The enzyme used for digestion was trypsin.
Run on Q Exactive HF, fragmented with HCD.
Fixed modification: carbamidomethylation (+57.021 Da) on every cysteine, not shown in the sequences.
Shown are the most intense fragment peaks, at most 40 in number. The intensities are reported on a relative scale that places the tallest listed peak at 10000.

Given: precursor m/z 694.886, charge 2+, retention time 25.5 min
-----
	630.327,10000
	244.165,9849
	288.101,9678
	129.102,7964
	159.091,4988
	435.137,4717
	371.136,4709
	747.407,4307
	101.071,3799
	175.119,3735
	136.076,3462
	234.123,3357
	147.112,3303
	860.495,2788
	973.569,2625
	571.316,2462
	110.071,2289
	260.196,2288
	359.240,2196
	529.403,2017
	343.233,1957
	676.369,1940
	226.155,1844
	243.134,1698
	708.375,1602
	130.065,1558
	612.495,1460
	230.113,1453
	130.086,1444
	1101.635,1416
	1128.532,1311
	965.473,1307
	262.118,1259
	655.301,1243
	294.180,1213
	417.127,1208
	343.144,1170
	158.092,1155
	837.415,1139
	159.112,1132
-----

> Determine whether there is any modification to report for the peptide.
No, there is none to report.

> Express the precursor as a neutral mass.
1387.757 Da, the result of (m/z minus 1.00728) times 2.

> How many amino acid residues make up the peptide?
The peptide has 12 residues.

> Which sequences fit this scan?
WTQLLANSATRK
Assignment confidence: 0.99

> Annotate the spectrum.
[(129.102, "y1-H2O"), (159.091, "immonium W"), (747.407, "y7"), (101.071, "immonium Q"), (147.112, "y1"), (860.495, "y8"), (973.569, "y9"), (676.369, "y6"), (130.086, "y1-NH3"), (1101.635, "y10")]
Likely co-fragmented peptide: NFYQEHPDLAR, charge 2, m/z 695.33; its peaks: y1 175.119, b2 262.118, y3 359.240, y5 571.316, y6 708.375, y7 837.415, y8 965.473, y9 1128.532